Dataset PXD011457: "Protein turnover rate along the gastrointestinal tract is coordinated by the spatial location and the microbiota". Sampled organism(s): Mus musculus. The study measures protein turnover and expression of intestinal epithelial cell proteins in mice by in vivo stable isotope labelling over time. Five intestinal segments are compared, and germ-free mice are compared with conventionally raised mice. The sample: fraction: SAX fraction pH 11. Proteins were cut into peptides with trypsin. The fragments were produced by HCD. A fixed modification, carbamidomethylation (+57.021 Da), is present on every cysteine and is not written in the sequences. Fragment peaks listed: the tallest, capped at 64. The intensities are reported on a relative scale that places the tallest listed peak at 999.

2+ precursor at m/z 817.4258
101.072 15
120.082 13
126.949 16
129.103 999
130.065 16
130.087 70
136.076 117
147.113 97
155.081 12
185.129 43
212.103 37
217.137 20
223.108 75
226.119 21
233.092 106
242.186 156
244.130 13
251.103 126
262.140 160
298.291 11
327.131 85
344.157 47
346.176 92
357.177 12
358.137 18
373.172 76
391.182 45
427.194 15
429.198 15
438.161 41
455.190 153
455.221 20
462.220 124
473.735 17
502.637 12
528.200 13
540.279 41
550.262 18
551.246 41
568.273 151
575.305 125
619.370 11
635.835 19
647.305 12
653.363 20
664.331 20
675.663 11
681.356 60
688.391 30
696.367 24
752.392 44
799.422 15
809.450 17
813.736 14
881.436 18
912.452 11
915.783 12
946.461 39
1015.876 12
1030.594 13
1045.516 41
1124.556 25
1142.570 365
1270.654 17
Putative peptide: YSLKPNDQILAEDK
Estimated confidence: 99%
Precursor error: +0.7 ppm | Backbone bonds with an ion: 10 of 13 | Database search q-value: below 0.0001 | From protein: Adenosine kinase (Adk, P55264) | Observed mass: 1632.837 Da | Residues whose order the peaks leave open: Y1-S2, N6-Q8
Ions assigned: y1-18 = 129.103, y10 = 1142.570, y2 = 262.140, internal LK = 242.186, internal PNDQ = 455.190, internal PNDQI = 568.273, b2 = 251.103, y5 = 575.305, y4 = 462.220, Imm-Y = 136.076, b2-18 = 233.092, y1 = 147.113, b3-18 = 346.176, internal PND = 327.131, y3-18 = 373.172, a2 = 223.108, y1-17 = 130.087, internal PNDQIL = 681.356, y3 = 391.182, internal LA = 185.129, y9 = 1045.516, b8 = 946.461, internal PN = 212.103, y6 = 688.391, y10-18 = 1124.556, y11(2+) = 635.835, internal NDQ = 358.137, y11 = 1270.654, b8(2+) = 473.735, Imm-Q = 101.072, internal LAED = 429.198, y7-17 = 799.422, y2-18 = 244.130, internal DQI = 357.177